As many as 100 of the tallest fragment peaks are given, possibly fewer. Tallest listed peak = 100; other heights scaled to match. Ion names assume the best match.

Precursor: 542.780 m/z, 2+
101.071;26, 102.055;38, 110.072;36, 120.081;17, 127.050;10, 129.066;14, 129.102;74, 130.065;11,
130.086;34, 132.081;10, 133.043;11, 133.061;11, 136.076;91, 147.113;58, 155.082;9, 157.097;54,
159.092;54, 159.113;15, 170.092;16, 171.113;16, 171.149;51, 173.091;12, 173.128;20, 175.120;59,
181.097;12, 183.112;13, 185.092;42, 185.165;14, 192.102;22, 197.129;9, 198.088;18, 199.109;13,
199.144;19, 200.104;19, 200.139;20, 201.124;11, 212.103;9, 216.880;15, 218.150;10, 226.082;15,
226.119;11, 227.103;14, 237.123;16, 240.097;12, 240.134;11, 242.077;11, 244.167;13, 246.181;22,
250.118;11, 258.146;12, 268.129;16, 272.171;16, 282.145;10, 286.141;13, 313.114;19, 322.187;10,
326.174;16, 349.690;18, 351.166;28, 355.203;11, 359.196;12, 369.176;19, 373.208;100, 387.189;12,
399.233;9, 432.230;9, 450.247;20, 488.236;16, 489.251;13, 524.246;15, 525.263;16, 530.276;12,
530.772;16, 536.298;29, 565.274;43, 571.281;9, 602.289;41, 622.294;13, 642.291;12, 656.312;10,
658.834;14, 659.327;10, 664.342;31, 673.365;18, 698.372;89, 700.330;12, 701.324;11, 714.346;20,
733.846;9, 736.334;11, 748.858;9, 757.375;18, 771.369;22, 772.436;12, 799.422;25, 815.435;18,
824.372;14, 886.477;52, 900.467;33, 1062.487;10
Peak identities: y1 147.113 | y3 373.208 | y4 488.236 | y6 698.372 | y6(2+) 349.690 | y7 799.422 | y8 900.467 | b2 185.092 | b3 286.141 | b4 387.189 | y1-18 129.102 | y1-17 130.086 | b3-18 268.129 | b4-18 369.176 | a2 157.097 | a3 258.146 | a4 359.196 | internal PID 326.174 | immonium E 102.055
Call: SPTTPIDPEK
Probability: 0.99
Chemical formula: C47H77N11O18 | Theoretical neutral mass: 1083.5448 Da | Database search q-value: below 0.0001 | Taxon: Homo sapiens | Precursor neutral mass: 1083.545 Da | Order not shown by the fragments: S1-P2, P5-I6, P8-E9
Further peaks fit a co-eluting peptide: RIEHPTAGNTEAWEDTHAK [z=4] - y2 218.150 | b3 399.233 | b4 536.298 | y5 571.281 | y6 700.330

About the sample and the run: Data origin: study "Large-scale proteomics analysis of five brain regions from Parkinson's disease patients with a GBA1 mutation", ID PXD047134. The sample material stems from Homo sapiens. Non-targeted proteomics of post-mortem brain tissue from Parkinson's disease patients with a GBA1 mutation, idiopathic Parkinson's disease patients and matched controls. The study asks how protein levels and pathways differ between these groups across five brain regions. Sample details: material: brain tissue; clinical group: idiopathic Parkinson's disease. Proteins were subjected to digestion with trypsin. Acquired on Q Exactive HF with HCD.